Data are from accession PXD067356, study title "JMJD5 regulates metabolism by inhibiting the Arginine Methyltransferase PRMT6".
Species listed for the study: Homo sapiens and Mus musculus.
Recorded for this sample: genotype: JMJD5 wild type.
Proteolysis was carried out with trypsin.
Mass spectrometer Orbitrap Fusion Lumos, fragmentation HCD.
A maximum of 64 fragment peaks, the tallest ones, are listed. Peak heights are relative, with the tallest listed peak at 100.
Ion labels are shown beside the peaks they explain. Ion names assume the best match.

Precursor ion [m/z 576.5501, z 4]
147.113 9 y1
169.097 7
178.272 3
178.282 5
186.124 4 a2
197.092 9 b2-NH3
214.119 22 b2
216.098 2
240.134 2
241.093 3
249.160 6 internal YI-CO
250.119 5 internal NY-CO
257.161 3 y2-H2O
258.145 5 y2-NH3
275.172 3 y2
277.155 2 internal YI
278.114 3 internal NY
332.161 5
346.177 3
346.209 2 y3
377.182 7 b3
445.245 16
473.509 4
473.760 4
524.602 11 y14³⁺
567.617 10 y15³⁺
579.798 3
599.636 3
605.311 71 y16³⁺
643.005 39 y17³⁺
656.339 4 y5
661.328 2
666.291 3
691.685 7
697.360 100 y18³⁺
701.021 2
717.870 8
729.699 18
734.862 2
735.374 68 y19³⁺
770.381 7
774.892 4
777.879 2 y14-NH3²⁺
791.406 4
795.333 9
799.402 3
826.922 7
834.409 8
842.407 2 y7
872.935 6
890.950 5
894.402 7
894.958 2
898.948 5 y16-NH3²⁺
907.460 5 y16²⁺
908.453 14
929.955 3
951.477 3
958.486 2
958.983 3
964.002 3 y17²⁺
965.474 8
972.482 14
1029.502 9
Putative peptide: VNYILESRASTARADYFAQK
Est. probability: 99%
Molecular formula: C102H159N29O32
Theoretical neutral mass: 2302.1706 Da
Backbone bonds with an ion: 11 of 19
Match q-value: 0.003
Protein match: Target of rapamycin complex 2 subunit MAPKAP1 (MAPKAP1, Q9BPZ7)
Location: 482-501
Observed mass: 2302.171 Da
Residues the ladder does not order: S7-R13, A14-D15, Y16-F17